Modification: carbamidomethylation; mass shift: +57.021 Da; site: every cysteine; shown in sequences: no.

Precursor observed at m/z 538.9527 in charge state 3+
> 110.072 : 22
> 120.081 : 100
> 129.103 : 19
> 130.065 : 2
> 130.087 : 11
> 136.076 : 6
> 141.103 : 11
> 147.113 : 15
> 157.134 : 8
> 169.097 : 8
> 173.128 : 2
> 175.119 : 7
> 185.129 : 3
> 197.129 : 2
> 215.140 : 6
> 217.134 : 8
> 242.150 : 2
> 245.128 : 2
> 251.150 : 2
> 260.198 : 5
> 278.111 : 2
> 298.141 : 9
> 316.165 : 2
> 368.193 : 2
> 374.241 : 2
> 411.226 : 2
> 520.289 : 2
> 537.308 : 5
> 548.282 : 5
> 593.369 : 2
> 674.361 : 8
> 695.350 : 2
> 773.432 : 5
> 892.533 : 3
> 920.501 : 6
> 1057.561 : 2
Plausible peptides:
* FPAEIHFVHYNIK - 99%
Modifications: none; Protein match: carbonic anhydrase (CA4, A0A1B0Y987); Position in protein: 136-148; Observed mass: 1613.836 Da; Residues whose order the peaks leave open: F1-P2, E4-I5
What each peak is:
| m/z | ion |
|---|---|
| 147.113 | y1 +K |
| 260.198 | y2 +I |
| 374.241 | y3 +N |
| 537.308 | y4 +Y |
| 674.361 | y5 +H |
| 773.432 | y6 +V |
| 920.501 | y7 +F |
| 1057.561 | y8 +H |
| 245.128 | b2 +FP |
| 316.165 | b3 +A |
| 695.350 | b6 +EIH |
| 129.103 | y1-H2O |
| 130.087 | y1-NH3 |
| 217.134 | a2 |
| 141.103 | PA-CO internal |
| 169.097 | PA internal |
| 251.150 | IH internal |
| 298.141 | PAE internal |
| 411.226 | PAEI internal |
| 548.282 | PAEIH internal |
| 110.072 | imm. H |
| 120.081 | imm. F |
| 136.076 | imm. Y |

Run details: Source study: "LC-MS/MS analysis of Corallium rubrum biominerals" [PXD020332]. Sample organism: Corallium rubrum. The protease used was trypsin. What were the spectra measured on? Q Exactive HF.